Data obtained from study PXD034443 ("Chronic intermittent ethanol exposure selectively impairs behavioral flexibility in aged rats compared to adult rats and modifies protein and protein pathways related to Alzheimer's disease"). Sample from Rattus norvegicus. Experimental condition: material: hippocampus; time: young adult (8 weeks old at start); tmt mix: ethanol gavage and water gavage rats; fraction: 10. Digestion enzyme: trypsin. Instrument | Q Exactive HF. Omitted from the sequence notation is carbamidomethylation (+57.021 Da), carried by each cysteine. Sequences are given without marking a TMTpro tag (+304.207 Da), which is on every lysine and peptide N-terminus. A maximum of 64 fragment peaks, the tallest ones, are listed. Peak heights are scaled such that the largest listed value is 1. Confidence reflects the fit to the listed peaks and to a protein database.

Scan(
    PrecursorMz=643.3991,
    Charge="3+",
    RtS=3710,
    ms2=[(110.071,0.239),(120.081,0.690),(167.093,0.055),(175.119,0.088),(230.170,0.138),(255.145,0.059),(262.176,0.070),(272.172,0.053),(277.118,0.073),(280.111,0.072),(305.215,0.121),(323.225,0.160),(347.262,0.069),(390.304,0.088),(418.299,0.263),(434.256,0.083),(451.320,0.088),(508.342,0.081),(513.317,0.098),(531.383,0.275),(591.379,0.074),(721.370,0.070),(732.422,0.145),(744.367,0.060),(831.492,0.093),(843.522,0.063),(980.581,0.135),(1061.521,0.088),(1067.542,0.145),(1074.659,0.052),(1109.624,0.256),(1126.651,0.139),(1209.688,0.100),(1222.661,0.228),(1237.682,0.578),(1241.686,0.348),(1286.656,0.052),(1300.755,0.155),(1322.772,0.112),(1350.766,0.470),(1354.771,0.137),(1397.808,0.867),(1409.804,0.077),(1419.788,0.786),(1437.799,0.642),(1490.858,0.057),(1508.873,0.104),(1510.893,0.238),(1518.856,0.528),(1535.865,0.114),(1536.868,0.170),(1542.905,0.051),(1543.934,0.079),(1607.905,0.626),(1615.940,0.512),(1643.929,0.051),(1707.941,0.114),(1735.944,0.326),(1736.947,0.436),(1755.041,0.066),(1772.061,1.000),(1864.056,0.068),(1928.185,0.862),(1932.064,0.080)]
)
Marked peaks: y1 175.119; y2 272.172; y5 513.317; y7 1074.659; y9 1300.755; y9^3 434.256; y10 1397.808; y11 1510.893; b1 418.299; b2 531.383; b9 1543.934; y2-NH3 255.145; a1 390.304; precursor 1928.185; whole tag 305.215
Proposed peptides:
  ILPPEKEGALPR (prob. 99%)
Elemental formula: C76[13C]14H152N18[15N]4O23
Monoisotopic mass: 1927.1752 Da
Precursor mass error: +0.2 ppm
Backbone bonds with an ion: 8 of 11
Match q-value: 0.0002
Precursor neutral mass: 1927.175 Da